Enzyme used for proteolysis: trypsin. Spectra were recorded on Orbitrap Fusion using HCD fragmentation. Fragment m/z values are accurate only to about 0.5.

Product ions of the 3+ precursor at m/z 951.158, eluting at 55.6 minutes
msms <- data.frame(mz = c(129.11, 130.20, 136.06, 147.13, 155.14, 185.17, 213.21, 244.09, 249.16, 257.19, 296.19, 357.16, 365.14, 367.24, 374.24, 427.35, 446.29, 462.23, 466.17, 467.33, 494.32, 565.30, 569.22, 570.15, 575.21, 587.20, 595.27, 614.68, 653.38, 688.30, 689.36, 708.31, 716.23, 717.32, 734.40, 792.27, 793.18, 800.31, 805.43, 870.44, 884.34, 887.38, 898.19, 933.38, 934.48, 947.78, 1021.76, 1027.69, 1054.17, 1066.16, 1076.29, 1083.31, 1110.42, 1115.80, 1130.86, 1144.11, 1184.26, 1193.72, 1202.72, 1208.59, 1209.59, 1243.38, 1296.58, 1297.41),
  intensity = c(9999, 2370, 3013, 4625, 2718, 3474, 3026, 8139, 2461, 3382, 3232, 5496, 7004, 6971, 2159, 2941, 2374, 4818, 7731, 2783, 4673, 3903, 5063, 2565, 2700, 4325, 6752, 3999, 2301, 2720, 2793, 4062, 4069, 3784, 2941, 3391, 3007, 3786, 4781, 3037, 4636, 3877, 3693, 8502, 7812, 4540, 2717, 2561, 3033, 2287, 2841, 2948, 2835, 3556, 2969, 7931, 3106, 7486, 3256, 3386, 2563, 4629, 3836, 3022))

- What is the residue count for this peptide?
  Residues: 29.

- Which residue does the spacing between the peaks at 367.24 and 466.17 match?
  Delta = 98.93; match: valine (V) (residue mass 99.07).

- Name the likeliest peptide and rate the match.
  1. GTHAVVGVATEDAPLHSVGYTTLIGSNGK 0.99

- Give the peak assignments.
  y1-H2O at 129.11, y23(2+) at 1144.11, b5 at 466.17, y24(2+) at 1193.72, b4 at 367.24, b12(2+) at 569.22, y5 at 462.23, y25(2+) at 1243.38, y1 at 147.13, b6 at 565.30, y13 at 1296.58, y22(2+) at 1115.80, b13 at 1208.59, b3 at 296.19, y13+i at 1297.41, imm Y at 136.06, y11 at 1110.42, b5+i at 467.33, y7 at 688.30, y20-H2O(2+) at 1021.76, y6 at 575.21, b14(2+) at 653.38, y21(2+) at 1066.16

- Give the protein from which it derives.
  Ns:zf-e326 protein (spsb1.S, Q7ZX62), residues 110 to 138.

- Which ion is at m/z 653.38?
  Ion b14(2+) is the peak at m/z 653.38: the first 14 residues (GTHAVVGVATEDAP), charge 2+.